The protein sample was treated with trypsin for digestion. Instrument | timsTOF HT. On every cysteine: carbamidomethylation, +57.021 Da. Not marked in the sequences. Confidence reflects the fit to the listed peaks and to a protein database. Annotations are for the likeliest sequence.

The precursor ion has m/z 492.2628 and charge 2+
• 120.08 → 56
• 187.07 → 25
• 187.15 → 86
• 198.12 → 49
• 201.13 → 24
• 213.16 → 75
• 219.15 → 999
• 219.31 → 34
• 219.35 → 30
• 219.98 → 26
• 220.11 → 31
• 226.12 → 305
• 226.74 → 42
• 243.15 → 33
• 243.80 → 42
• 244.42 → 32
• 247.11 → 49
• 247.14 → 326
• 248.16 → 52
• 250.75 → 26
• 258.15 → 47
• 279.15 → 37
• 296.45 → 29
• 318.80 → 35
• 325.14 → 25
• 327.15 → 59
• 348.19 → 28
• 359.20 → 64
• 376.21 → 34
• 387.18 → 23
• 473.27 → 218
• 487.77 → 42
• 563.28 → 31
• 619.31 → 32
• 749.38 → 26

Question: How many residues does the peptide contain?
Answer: The peptide is 8 residues long.

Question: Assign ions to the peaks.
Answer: 248.16 y2, 376.21 y3, 473.27 y4, 247.14 b2, 348.19 b3, 359.20 y3-NH3, 619.31 y5-NH3, 219.15 a2, 226.12 PQ internal, 120.08 immonium F

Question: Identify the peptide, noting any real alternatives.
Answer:
* FVTYPQTK - 0.95

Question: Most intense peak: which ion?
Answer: The ion at m/z 219.15 is a2, corresponding to the first 2 residues (FV), charge 1+, minus CO.

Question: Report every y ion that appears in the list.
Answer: y2, y3 and y4.

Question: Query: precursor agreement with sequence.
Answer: Theoretical m/z 492.2635; mass error -1.4 ppm.

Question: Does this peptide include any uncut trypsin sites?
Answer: No, none.